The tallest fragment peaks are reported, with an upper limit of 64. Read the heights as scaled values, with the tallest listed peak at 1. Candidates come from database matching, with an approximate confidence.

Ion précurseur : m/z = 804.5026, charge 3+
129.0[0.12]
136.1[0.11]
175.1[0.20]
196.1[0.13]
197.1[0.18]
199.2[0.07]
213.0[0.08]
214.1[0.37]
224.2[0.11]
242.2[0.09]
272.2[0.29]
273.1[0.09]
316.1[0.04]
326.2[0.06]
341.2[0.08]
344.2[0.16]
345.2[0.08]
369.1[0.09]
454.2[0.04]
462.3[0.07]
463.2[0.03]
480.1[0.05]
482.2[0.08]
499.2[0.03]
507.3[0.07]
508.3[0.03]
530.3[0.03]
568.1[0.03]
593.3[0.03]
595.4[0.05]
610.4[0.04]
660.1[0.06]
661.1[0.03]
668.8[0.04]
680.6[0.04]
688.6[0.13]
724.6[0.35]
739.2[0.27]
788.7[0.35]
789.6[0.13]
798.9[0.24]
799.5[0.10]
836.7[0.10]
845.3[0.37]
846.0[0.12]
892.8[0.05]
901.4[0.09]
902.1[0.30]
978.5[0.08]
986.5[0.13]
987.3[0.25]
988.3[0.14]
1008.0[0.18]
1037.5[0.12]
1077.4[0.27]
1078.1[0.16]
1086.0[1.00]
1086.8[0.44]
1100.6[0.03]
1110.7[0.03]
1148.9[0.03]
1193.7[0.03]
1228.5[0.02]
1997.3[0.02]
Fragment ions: 175.1 (y1 +R), 660.1 (y11++), 688.6 (y12++ +G), 739.2 (y13++ +T), 788.7 (y14++ +V), 845.3 (y15++ +L), 901.4 (y16++ +L), 986.5 (y18++ +GL), 1086.0 (y20++ +PT), 724.6 (y20+++), 242.2 (b2 +QL), 610.4 (b6), 892.8 (y16-H2O++), 224.2 (b2-H2O), 480.1 (b5-NH3), 593.3 (b6-NH3), 214.1 (a2), 836.7 (b8 or y15-NH3++), 1037.5 (y19++ or y8), 798.9 (precursor-H2O+++)
Assignment: QLPTGLLLVTGPLAINRIPLRR
Chance of being right: 99%
Modifications: none
Calculated mass: 2410.4900 Da
Precursor mass error: -1.7 ppm
Explained intensity: 48%
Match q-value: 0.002
Precursor neutral mass: 2410.486 Da

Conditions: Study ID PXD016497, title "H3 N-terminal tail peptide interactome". The sample was prepared from Xenopus laevis. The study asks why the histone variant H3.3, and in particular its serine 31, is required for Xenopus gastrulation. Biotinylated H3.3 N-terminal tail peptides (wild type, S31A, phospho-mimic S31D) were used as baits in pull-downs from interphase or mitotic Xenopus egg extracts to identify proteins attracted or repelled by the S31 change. Proteins were digested with trypsin. Data were collected with HCD fragmentation on Orbitrap Fusion. Fragment m/z values are accurate only to about 0.5.